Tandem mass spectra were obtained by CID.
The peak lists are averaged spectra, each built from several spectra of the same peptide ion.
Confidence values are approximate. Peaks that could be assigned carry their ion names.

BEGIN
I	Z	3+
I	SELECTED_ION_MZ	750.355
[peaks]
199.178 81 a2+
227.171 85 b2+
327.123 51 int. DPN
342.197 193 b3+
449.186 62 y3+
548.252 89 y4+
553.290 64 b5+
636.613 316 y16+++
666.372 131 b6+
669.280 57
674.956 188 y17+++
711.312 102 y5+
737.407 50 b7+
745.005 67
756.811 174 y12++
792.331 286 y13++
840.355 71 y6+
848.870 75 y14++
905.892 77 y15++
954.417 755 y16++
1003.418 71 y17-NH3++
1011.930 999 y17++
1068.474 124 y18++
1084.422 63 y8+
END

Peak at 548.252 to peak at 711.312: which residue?
The spacing of 163.060 matches tyrosine (Y), whose residue mass is 163.063.

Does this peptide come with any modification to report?
Yes. To be listed: carbamidomethylation on C17.

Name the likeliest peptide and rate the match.
LIDPNIAGQDKDEEYVC(cam)NR
Assignment confidence: confident, 99%